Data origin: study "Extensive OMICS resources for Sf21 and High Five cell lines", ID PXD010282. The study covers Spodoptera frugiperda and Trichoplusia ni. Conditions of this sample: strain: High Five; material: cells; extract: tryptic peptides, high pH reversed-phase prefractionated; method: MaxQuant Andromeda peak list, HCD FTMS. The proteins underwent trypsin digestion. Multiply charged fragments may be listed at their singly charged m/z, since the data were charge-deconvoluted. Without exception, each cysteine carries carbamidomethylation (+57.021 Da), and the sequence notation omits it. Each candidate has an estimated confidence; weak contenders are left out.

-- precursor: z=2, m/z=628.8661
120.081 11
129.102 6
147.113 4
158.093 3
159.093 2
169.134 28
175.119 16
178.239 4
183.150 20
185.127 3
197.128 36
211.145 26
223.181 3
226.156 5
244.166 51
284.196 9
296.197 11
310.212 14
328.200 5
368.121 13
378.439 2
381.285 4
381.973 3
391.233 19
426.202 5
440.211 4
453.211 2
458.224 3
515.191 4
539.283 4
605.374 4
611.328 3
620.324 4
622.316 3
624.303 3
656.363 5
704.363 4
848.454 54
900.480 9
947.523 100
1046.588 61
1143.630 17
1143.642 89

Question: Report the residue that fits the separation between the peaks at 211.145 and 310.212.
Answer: The distance between the peaks is 99.067, which fits the residue mass of valine (V), 99.068.

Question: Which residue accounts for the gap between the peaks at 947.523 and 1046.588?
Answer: With a residue mass of 99.068, valine (V) matches the gap of 99.065.

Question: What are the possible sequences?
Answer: LPVVNETLFPK (99%)

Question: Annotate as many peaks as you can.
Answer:
120.08  F immonium
129.10  y_1-18
147.11  y_1
169.13  internal PV-28
183.15  a_2
197.13  internal PV
211.15  b_2
226.16  y_2-18
244.17  y_2
296.20  internal PVV
310.21  b_3
391.23  y_3
458.22  internal NETL
539.28  internal PVVNE
605.37  y_5
848.45  y_7
947.52  y_8
1046.59  y_9
1143.64  y_10

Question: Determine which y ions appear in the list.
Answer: y1, y2, y3, y5, y7, y8, y9 and y10.

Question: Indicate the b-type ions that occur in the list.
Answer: b2 and b3.

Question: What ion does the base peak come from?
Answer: m/z 947.523 is assigned as y_8, that is, the last 8 residues (VNETLFPK), charge 1+.

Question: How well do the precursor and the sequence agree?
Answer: Theoretical m/z 628.8661; mass error 0.0 ppm.